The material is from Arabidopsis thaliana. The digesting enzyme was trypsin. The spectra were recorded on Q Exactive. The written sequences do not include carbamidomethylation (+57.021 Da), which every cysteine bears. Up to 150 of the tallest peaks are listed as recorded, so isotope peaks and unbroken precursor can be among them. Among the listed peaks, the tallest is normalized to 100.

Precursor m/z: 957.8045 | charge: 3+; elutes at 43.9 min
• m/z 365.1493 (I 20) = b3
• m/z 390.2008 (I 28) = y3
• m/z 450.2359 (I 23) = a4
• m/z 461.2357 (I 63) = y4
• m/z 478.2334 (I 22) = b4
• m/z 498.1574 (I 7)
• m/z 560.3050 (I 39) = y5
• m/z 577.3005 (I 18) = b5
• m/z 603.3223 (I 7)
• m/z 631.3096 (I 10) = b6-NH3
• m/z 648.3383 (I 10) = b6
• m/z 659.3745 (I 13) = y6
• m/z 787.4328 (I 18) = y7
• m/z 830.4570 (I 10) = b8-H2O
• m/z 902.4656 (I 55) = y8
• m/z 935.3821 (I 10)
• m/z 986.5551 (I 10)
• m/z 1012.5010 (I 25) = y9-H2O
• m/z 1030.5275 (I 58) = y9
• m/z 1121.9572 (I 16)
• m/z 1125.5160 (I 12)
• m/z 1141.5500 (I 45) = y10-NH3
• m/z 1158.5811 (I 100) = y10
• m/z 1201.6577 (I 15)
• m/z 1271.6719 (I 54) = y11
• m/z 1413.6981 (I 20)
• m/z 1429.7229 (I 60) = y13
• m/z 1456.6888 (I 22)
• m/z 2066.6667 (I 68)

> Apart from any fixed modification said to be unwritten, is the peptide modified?
No, nothing to report.

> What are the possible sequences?
YSNIVASICEGTFSALQQDQVVANEK 99%